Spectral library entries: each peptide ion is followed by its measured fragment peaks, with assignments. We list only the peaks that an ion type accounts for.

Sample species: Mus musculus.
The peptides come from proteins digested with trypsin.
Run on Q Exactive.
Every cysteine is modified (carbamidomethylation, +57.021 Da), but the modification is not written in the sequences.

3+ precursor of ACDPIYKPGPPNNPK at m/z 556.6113
136.08: 4 = Imm-Y
183.15: 18 = internal-PI-CO
204.08: 7 = a2
211.14: 14 = internal-PI
213.09: 4 = internal-DP
232.08: 13 = b2
244.17: 10 = y2
276.07: 11 = internal-CD
292.17: 23 = internal-YK
326.17: 13 = internal-DPI
347.10: 7 = b3
374.21: 9 = internal-PIY
410.72: 7 = y8++
423.20: 4 = internal-PPNN
474.77: 6 = y9++
489.24: 5 = internal-DPIY
502.30: 6 = internal-PIYK
569.31: 7 = y5
577.27: 7 = internal-PGPPNN
661.37: 23 = y12++
666.36: 25 = y6
718.88: 5 = y13++
723.38: 11 = y7
803.41: 8 = y8-NH3
820.43: 100 = y8
948.53: 13 = y9
1111.59: 16 = y10
Certainty: almost certain, 99%

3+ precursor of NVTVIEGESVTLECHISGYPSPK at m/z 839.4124
173.13: 27 = internal-VT-CO
186.12: 96 = a2
201.12: 22 = internal-VT
214.12: 52 = b2
215.14: 14 = internal-TL
244.17: 43 = y2
297.16: 100 = b3-H2O
315.17: 26 = b3
396.22: 55 = b4-H2O
410.24: 20 = y4-H2O
414.23: 13 = b4
428.25: 43 = y4
648.34: 21 = y6
735.37: 52 = y7
744.86: 16 = y13++
848.45: 17 = y8
930.94: 45 = y17++
985.51: 24 = y9
995.46: 21 = y18++
1052.01: 22 = y19++
1145.54: 43 = y10
1274.59: 42 = y11
1387.67: 28 = y12
1488.71: 51 = y13
1674.82: 11 = y15
1860.89: 11 = y17
Certainty: almost certain, 99%

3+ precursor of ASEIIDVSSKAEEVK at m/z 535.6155
130.09: 22 = y1-NH3
131.08: 23 = a2
141.07: 18 = b2-H2O
147.11: 28 = y1
159.08: 19 = b2
187.11: 22 = internal-VS
189.09: 21 = internal-SE-CO
199.07: 9 = internal-SE-H2O
215.14: 37 = internal-EI-CO
217.08: 33 = internal-SE
229.12: 20 = internal-ID
243.13: 10 = internal-EI
246.18: 31 = y2
270.11: 61 = b3-H2O
288.12: 18 = b3
330.13: 9 = internal-AEE
330.16: 17 = internal-SEI
439.23: 20 = y8++
488.77: 31 = y9++
546.28: 51 = y10++
575.30: 30 = y5
602.82: 56 = y11++
659.37: 23 = y12++
714.88: 20 = y13-H2O++
790.43: 37 = y7
859.44: 44 = y8-H2O
877.46: 100 = y8
976.53: 30 = y9
1091.56: 72 = y10
1204.64: 20 = y11
Certainty: almost certain, 99%